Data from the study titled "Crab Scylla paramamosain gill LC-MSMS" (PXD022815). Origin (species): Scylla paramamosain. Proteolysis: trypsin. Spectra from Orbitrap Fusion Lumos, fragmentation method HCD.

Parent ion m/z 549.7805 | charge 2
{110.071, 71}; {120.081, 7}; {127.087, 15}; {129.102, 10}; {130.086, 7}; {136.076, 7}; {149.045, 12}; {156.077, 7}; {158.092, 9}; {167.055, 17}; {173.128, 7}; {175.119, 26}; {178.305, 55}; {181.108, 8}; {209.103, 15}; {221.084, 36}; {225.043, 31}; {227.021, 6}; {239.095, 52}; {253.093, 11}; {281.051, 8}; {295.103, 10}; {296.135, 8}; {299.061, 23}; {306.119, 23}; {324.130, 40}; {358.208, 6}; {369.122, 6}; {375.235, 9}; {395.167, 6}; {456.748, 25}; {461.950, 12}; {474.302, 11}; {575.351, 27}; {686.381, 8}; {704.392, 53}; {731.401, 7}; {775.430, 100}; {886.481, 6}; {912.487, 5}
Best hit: ADHAETVTVR
Confidence: almost certain, 99%
Also possible: none
Modified residues: none; Backbone bonds with an ion: 7 of 9
Peak identities: immonium H at 110.071; y1-NH3 at 158.092; y1 at 175.119; HA-CO internal at 181.108; HA internal at 209.103; DH internal at 253.093; a3 at 296.135; b3-H2O at 306.119; b3 at 324.130; y3-NH3 at 358.208; y3 at 375.235; b4 at 395.167; y8++ at 456.748; y4 at 474.302; y5 at 575.351; y6-H2O at 686.381; y6 at 704.392; y7 at 775.430; y8 at 912.487